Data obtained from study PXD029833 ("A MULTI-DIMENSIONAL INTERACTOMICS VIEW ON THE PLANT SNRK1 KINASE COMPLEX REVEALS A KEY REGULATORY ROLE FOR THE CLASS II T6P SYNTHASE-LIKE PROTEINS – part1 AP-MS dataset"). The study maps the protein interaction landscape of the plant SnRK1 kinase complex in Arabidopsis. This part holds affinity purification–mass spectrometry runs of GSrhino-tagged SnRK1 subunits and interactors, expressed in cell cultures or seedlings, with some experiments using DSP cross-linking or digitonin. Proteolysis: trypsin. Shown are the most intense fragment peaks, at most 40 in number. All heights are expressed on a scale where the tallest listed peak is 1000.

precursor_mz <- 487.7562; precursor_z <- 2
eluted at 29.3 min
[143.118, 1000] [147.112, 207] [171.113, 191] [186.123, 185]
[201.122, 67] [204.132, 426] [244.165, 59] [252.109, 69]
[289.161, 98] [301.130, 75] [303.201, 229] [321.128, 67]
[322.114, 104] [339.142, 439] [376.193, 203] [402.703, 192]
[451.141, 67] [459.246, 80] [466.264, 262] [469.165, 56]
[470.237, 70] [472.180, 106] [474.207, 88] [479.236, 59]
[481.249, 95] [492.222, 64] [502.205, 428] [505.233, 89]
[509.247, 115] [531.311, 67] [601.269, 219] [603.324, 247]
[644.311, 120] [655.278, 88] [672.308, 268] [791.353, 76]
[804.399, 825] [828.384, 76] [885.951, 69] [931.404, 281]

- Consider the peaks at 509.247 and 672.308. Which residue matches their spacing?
  The difference is 163.061, which corresponds to tyrosine (Y), residue mass 163.063.

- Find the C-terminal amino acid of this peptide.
  Lysine (K).

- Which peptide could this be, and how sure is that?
  GLSNHYVGK 99%

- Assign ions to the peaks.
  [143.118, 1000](a2) [147.112, 207](y1) [171.113, 191](b2) [186.123, 185](y2-H2O)
[201.122, 67](internal-LS) [204.132, 426](y2) [244.165, 59](n/a) [252.109, 69](internal-NH)
[289.161, 98](n/a) [301.130, 75](internal-HY) [303.201, 229](y3) [321.128, 67](internal-SNH-H2O)
[322.114, 104](n/a) [339.142, 439](internal-SNH) [376.193, 203](n/a) [402.703, 192](y7++)
[451.141, 67](n/a) [459.246, 80](y8++) [466.264, 262](y4) [469.165, 56](n/a)
[470.237, 70](n/a) [472.180, 106](n/a) [474.207, 88](n/a) [479.236, 59](n/a)
[481.249, 95](a5) [492.222, 64](b5-NH3) [502.205, 428](internal-SNHY) [505.233, 89](n/a)
[509.247, 115](b5) [531.311, 67](n/a) [601.269, 219](n/a) [603.324, 247](y5)
[644.311, 120](a6) [655.278, 88](b6-NH3) [672.308, 268](b6) [791.353, 76](n/a)
[804.399, 825](y7) [828.384, 76](n/a) [885.951, 69](n/a) [931.404, 281](n/a)

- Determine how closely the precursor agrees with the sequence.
  By calculation the m/z is 487.7563, which means an error of -0.3 ppm.

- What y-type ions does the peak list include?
  y1, y2, y3, y4, y5, y7 and y8.

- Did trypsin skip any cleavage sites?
  There are none.

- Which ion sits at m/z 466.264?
  Identity of m/z 466.264: y4 - the last 4 residues (YVGK), charge 1+.